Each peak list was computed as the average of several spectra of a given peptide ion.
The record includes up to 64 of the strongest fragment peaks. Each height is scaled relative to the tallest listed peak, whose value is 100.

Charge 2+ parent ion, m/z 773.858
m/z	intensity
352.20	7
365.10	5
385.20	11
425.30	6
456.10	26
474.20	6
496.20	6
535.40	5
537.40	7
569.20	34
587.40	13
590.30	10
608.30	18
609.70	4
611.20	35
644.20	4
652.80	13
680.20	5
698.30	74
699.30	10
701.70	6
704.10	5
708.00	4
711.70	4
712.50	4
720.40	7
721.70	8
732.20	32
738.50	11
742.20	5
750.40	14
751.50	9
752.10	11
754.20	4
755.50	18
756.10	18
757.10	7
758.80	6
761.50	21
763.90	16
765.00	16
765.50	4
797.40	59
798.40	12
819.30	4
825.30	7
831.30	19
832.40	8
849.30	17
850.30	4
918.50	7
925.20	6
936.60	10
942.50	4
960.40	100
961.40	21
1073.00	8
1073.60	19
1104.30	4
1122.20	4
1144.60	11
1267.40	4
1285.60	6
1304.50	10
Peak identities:
425.30: y3 +YDK
496.20: y4 +A
611.20: y5 +D
698.30: y6 +S
797.40: y7 +V
960.40: y8 +Y
1073.60: y9 +L
537.40: y9 2+
1144.60: y10 +A
1304.50: y11 +C[Carbamidomethyl]
652.80: y11 2+
474.20: b4
587.40: b5 +L
750.40: b6 +Y
849.30: b7 +V
936.60: b8 +S
1285.60: b11 +DAY
680.20: y6-H2O
942.50: y8-H2O
385.20: b3-H2O
456.10: b4-H2O
569.20: b5-H2O
831.30: b7-H2O
918.50: b8-H2O
765.00: prec-H2O 2+
699.30: y6 iso1
798.40: y7 iso1
832.40: b7-H2O iso1
850.30: b7 iso1
961.40: y8 iso1
Best hit: ELC[Carbamidomethyl]ALYVSDAYDK (prob. 99%)
Mods: carbamidomethylation on C3 | Monoisotopic mass: 1545.7021 Da | Share of listed intensity explained: 67% | Species: Schizosaccharomyces pombe

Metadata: Sampled organism(s): Schizosaccharomyces pombe. The experiment used CID for fragmentation. Expect fragment mass errors of up to 0.5 m/z.